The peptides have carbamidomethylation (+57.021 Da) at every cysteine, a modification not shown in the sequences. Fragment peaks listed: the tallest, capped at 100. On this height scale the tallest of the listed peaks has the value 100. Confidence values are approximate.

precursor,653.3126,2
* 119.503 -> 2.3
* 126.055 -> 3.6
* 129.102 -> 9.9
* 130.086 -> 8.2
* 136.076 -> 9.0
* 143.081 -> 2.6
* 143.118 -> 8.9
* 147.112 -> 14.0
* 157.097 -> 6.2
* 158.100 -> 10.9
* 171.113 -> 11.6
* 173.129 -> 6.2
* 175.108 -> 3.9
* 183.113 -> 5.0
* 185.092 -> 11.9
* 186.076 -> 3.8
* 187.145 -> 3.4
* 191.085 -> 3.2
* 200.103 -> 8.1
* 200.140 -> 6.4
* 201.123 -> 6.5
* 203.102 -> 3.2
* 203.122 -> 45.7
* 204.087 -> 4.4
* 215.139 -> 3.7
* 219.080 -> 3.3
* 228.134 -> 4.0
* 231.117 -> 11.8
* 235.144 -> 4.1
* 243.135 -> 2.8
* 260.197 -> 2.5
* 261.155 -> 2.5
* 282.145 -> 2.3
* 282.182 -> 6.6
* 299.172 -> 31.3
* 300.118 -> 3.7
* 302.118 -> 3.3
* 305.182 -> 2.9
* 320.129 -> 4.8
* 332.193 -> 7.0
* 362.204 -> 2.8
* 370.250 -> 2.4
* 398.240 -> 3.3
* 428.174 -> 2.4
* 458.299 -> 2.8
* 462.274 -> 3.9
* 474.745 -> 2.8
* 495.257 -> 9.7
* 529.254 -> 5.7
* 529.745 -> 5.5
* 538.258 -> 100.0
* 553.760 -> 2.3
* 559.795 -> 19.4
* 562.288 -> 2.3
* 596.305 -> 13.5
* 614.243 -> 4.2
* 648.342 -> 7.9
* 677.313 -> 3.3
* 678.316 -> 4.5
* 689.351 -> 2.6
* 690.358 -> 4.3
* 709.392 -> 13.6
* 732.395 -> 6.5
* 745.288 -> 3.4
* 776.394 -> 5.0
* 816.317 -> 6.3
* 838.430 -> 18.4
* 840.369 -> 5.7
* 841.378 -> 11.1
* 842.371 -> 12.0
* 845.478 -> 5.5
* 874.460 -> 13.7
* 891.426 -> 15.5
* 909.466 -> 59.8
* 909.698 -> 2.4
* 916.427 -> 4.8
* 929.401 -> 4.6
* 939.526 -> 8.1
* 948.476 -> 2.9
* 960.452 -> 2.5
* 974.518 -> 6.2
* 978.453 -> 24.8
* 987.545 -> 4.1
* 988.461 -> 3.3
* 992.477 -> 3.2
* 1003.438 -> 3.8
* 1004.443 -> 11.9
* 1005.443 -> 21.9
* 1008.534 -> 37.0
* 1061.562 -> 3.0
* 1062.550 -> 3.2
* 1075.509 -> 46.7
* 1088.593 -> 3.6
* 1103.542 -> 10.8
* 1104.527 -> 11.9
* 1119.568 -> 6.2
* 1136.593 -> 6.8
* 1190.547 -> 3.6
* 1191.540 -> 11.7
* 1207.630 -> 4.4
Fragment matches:
147.112	y1 +K
260.197	y2 +L
462.274	y4 +MA
648.342	y6 +GE
776.394	y7 +Q
891.426	y8 +D
978.453	y9 +S
1075.509	y10 +P
538.258	y10^2
231.117	b2 +MV
129.102	y1-18
130.086	y1-17
960.452	y9-18
529.254	y10-18^2
529.745	y10-17^2
203.122	a2
300.118	int(PSD)
614.243	int(PSDQGE)
Putative peptide: MVPSDQGEMALK, 0.99
Modified residues: none; Chemical formula: C54H92N14O19S2; Calculated mass: 1304.6105 Da; Mass error: +0.1 ppm; Bonds covered: 8 of 11; Organism: Mus musculus; Termini: one end was not made by the enzyme; Stretches of unproven order: M1-V2, G7-E8, M9-A10

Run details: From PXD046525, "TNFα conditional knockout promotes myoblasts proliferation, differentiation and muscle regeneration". Biological source: Mus musculus. The study asks how loss of TNFα in muscle affects myoblast differentiation and which proteins in the TNFα pathway change. Primary myoblasts from floxed control and TNFα conditional knockout mice were differentiated for 2 days, and their nuclear and cytoplasmic proteins were profiled separately. Digestion of the proteins employed trypsin. Spectra were acquired by HCD fragmentation; the instrument was Orbitrap Exploris 480.